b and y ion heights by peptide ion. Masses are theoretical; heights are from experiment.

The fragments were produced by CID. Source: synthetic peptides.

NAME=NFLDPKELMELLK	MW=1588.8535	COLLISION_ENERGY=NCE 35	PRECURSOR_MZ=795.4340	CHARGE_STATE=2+
| m/z | Intensity | label |
| ---: | ---: | ---: |
| 260.197 | 1 | y2 |
| 373.281 | 2 | y3 |
| 375.203 | 1 | b3 |
| 490.230 | 1 | b4 |
| 502.324 | 3 | y4 |
| 550.823 | 2 | y9++ |
| 608.336 | 100 | y10++ |
| 633.364 | 4 | y5 |
| 664.878 | 30 | y11++ |
| 665.839 | 28 | b11++ |
| 715.377 | 2 | b6 |
| 722.381 | 3 | b12++ |
| 738.413 | 10 | y12++ |
| 746.448 | 4 | y6 |
| 844.420 | 1 | b7 |
| 875.491 | 5 | y7 |
| 957.504 | 2 | b8 |
| 1088.544 | 2 | b9 |
| 1215.665 | 7 | y10 |
| 1217.587 | 3 | b10 |
| 1330.671 | 6 | b11 |
| 1443.755 | 2 | b12 |

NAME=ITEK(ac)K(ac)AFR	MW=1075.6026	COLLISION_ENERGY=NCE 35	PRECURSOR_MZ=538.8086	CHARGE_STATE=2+
| m/z | Intensity | label |
| ---: | ---: | ---: |
| 175.119 | 15 | y1 |
| 215.139 | 17 | b2 |
| 282.169 | 6 | y4++ |
| 322.187 | 61 | y2 |
| 344.182 | 2 | b3 |
| 367.221 | 6 | y5++ |
| 393.224 | 57 | y3 |
| 431.743 | 45 | y6++ |
| 482.267 | 92 | y7++ |
| 514.287 | 17 | b4 |
| 563.330 | 58 | y4 |
| 684.393 | 20 | b5 |
| 733.436 | 51 | y5 |
| 755.430 | 32 | b6 |
| 862.478 | 100 | y6 |
| 902.498 | 27 | b7 |
| 963.526 | 21 | y7 |

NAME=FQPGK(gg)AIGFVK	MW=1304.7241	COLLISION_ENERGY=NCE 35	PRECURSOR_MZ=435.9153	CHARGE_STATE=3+
| m/z | Intensity | label |
| ---: | ---: | ---: |
| 276.134 | 32 | b2 |
| 282.181 | 2 | y5++ |
| 317.700 | 1 | y6++ |
| 336.677 | 9 | b5++ |
| 372.195 | 8 | b6++ |
| 393.250 | 2 | y3 |
| 450.271 | 28 | y4 |
| 515.806 | 100 | y9++ |
| 563.355 | 10 | y5 |
| 580.317 | 1 | b10++ |
| 634.392 | 10 | y6 |
| 672.346 | 1 | b5 |
| 743.383 | 3 | b6 |

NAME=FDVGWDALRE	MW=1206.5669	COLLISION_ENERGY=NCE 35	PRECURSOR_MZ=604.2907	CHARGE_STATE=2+
| m/z | Intensity | label |
| ---: | ---: | ---: |
| 263.103 | 23 | b2 |
| 304.162 | 18 | y2 |
| 362.171 | 17 | b3 |
| 395.198 | 5 | y6++ |
| 417.246 | 15 | y3 |
| 419.193 | 10 | b4 |
| 423.709 | 2 | y7++ |
| 473.243 | 28 | y8++ |
| 488.283 | 57 | y4 |
| 530.757 | 68 | y9++ |
| 720.299 | 12 | b6 |
| 789.389 | 42 | y6 |
| 791.336 | 10 | b7 |
| 846.410 | 100 | y7 |
| 904.420 | 18 | b8 |
| 945.479 | 38 | y8 |
| 1060.521 | 17 | b9 |

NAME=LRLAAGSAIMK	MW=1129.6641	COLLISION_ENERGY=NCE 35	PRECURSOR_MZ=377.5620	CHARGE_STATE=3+
| m/z | Intensity | label |
| ---: | ---: | ---: |
| 147.113 | 19 | y1 |
| 227.660 | 62 | b4++ |
| 231.641 | 19 | y4++ |
| 263.179 | 100 | b5++ |
| 275.157 | 25 | y5++ |
| 278.153 | 25 | y2 |
| 291.690 | 44 | b6++ |
| 303.668 | 62 | y6++ |
| 335.206 | 69 | b7++ |
| 339.186 | 50 | y7++ |
| 370.724 | 38 | b8++ |
| 383.277 | 12 | b3 |
| 391.237 | 75 | y3 |
| 427.266 | 25 | b9++ |
| 454.314 | 62 | b4 |
| 462.274 | 50 | y4 |
| 492.787 | 19 | b10++ |
| 509.297 | 19 | y10++ |
| 525.351 | 50 | b5 |
| 549.307 | 25 | y5 |
| 582.372 | 19 | b6 |
| 606.328 | 75 | y6 |
| 669.404 | 12 | b7 |
| 677.365 | 19 | y7 |

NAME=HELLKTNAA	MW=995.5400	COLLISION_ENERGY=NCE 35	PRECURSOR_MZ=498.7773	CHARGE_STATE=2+
| m/z | Intensity | label |
| ---: | ---: | ---: |
| 161.092 | 2 | y2 |
| 267.109 | 58 | b2 |
| 275.135 | 2 | y3 |
| 311.190 | 1 | b5++ |
| 361.713 | 20 | b6++ |
| 376.183 | 4 | y4 |
| 380.193 | 27 | b3 |
| 418.735 | 10 | b7++ |
| 430.248 | 2 | y8++ |
| 454.253 | 47 | b8++ |
| 493.277 | 21 | b4 |
| 504.278 | 5 | y5 |
| 617.362 | 31 | y6 |
| 621.372 | 12 | b5 |
| 722.420 | 4 | b6 |
| 730.446 | 100 | y7 |
| 836.462 | 4 | b7 |
| 859.488 | 40 | y8 |

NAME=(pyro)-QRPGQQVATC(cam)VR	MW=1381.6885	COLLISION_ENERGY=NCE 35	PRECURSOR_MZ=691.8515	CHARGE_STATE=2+
| m/z | Intensity | label |
| ---: | ---: | ---: |
| 268.140 | 37 | b2 |
| 274.187 | 5 | y2 |
| 339.670 | 4 | b6++ |
| 365.193 | 2 | b3 |
| 389.204 | 8 | b7++ |
| 417.219 | 7 | y7++ |
| 422.215 | 4 | b4 |
| 424.722 | 5 | b8++ |
| 434.218 | 11 | y3 |
| 475.246 | 6 | b9++ |
| 535.266 | 26 | y4 |
| 550.273 | 14 | b5 |
| 558.285 | 40 | y10++ |
| 606.303 | 62 | y5 |
| 636.336 | 1 | y11++ |
| 678.332 | 14 | b6 |
| 705.371 | 34 | y6 |
| 777.400 | 27 | b7 |
| 833.430 | 33 | y7 |
| 848.437 | 28 | b8 |
| 949.485 | 17 | b9 |
| 961.488 | 5 | y8 |
| 1018.510 | 17 | y9 |
| 1109.516 | 16 | b10 |
| 1115.563 | 100 | y10 |
| 1208.584 | 20 | b11 |

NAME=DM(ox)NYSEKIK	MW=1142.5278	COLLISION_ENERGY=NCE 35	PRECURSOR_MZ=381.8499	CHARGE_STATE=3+
| m/z | Intensity | label |
| ---: | ---: | ---: |
| 130.602 | 1 | y2++ |
| 147.113 | 4 | y1 |
| 194.650 | 1 | y3++ |
| 260.197 | 2 | y2 |
| 263.070 | 9 | b2 |
| 302.687 | 11 | y5++ |
| 388.292 | 2 | y3 |
| 441.240 | 100 | y7++ |
| 442.676 | 2 | b7++ |
| 499.218 | 4 | b8++ |
| 514.758 | 9 | y8++ |
| 517.334 | 7 | y4 |
| 540.176 | 6 | b4 |
| 604.366 | 7 | y5 |

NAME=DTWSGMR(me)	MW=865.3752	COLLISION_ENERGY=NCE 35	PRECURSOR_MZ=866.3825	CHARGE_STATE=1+
| m/z | Intensity | label |
| ---: | ---: | ---: |
| 403.161 | 1 | b3 |
| 464.229 | 1 | y4 |
| 547.215 | 1 | b5 |
| 650.308 | 3 | y5 |
| 678.255 | 2 | b6 |
| 751.356 | 100 | y6 |

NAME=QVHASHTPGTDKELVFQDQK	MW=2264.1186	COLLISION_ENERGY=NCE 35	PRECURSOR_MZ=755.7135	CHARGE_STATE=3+
| m/z | Intensity | label |
| ---: | ---: | ---: |
| 259.632 | 8 | y4++ |
| 275.171 | 54 | y2 |
| 333.166 | 4 | y5++ |
| 365.193 | 12 | b3 |
| 381.188 | 8 | b7++ |
| 382.701 | 8 | y6++ |
| 390.198 | 17 | y3 |
| 429.714 | 8 | b8++ |
| 436.230 | 4 | b4 |
| 439.243 | 8 | y7++ |
| 458.225 | 12 | b9++ |
| 503.764 | 8 | y8++ |
| 508.749 | 8 | b10++ |
| 518.257 | 25 | y4 |
| 523.262 | 12 | b5 |
| 566.263 | 29 | b11++ |
| 567.811 | 71 | y9++ |
| 625.325 | 25 | y10++ |
| 630.310 | 25 | b12++ |
| 660.321 | 12 | b6 |
| 665.325 | 83 | y5 |
| 675.849 | 21 | y11++ |
| 694.831 | 21 | b13++ |
| 704.359 | 21 | y12++ |
| 761.369 | 12 | b7 |
| 764.394 | 42 | y6 |
| 800.908 | 21 | b15++ |
| 803.410 | 42 | y14++ |
| 858.422 | 8 | b8 |
| 871.939 | 33 | y15++ |
| 874.442 | 17 | b16++ |
| 877.478 | 46 | y7 |
| 915.443 | 75 | b9 |
| 938.471 | 17 | b17++ |
| 950.974 | 21 | y17++ |
| 995.984 | 100 | b18++ |
| 1006.520 | 46 | y8 |
| 1019.503 | 92 | y18++ |
| 1060.014 | 8 | b19++ |
| 1069.037 | 8 | y19++ |
| 1131.518 | 8 | b11 |
| 1134.615 | 21 | y9 |
| 1249.642 | 8 | y10 |

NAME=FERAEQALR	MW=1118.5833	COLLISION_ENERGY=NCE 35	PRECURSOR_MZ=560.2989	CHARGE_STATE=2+
| m/z | Intensity | label |
| ---: | ---: | ---: |
| 175.119 | 23 | y1 |
| 244.153 | 9 | y4++ |
| 277.118 | 16 | b2 |
| 288.203 | 9 | y2 |
| 344.193 | 5 | y6++ |
| 359.240 | 21 | y3 |
| 381.182 | 5 | b6++ |
| 416.701 | 19 | b7++ |
| 422.243 | 100 | y7++ |
| 433.219 | 21 | b3 |
| 473.243 | 9 | b8++ |
| 486.765 | 5 | y8++ |
| 487.299 | 56 | y4 |
| 504.257 | 12 | b4 |
| 616.341 | 19 | y5 |
| 633.299 | 28 | b5 |
| 687.378 | 53 | y6 |
| 761.358 | 21 | b6 |
| 832.395 | 35 | b7 |
| 843.480 | 7 | y7 |
| 945.479 | 60 | b8 |
| 972.522 | 9 | y8 |

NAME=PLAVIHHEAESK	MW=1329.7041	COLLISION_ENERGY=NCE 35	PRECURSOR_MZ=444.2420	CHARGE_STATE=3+
| m/z | Intensity | label |
| ---: | ---: | ---: |
| 211.144 | 15 | b2 |
| 234.145 | 30 | y2 |
| 282.181 | 5 | b3 |
| 316.200 | 5 | b6++ |
| 350.667 | 27 | y6++ |
| 381.250 | 8 | b4 |
| 384.729 | 2 | b7++ |
| 419.196 | 12 | y7++ |
| 434.225 | 22 | y4 |
| 475.738 | 15 | y8++ |
| 484.769 | 5 | b9++ |
| 494.334 | 5 | b5 |
| 525.272 | 18 | y9++ |
| 549.291 | 50 | b10++ |
| 560.791 | 100 | y10++ |
| 563.267 | 10 | y5 |
| 592.807 | 8 | b11++ |
| 617.333 | 52 | y11++ |
| 631.393 | 10 | b6 |
| 700.326 | 10 | y6 |
| 837.385 | 5 | y7 |